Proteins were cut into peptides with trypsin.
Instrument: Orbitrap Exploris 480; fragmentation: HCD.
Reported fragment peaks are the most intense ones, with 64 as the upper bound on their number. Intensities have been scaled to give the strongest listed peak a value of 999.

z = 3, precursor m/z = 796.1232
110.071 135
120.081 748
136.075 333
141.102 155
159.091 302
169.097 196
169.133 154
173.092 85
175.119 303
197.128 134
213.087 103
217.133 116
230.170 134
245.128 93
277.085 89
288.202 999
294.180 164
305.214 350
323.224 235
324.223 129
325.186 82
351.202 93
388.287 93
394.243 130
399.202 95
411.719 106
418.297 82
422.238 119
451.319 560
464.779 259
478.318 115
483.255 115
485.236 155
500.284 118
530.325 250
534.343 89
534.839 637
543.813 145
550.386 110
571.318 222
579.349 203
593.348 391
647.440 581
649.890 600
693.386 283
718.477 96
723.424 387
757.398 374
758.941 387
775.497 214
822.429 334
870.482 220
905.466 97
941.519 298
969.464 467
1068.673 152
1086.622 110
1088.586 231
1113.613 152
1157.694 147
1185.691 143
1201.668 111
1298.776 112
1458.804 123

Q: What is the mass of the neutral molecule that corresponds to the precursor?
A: First m/z − 1.00728, then × 3: 2385.348 Da.

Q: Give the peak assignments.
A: 175.119 -> y1, 288.202 -> y2, 500.284 -> y4, 571.318 -> y5, 757.398 -> y6, 870.482 -> y7, 941.519 -> y8, 1088.586 -> y9, 1201.668 -> y10, 1458.804 -> y13, 418.297 -> b1, 464.779 -> b6²⁺, 1086.622 -> b8, 543.813 -> b8²⁺, 1185.691 -> b9, 593.348 -> b9²⁺, 1298.776 -> b10, 649.890 -> b10²⁺, 723.424 -> b11²⁺, 758.941 -> b12²⁺, 483.255 -> y4-NH3, 1157.694 -> a9, 141.102 -> int PA-CO, 169.097 -> int PA, 213.087 -> int PD, 120.081 -> imm(F), 159.091 -> imm(W), 305.214 -> tag ion

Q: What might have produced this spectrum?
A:
1) (tmtpro)-IRPAADTGVLFALWAPDLR: firm, 99%

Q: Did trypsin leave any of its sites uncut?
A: No missed cleavages.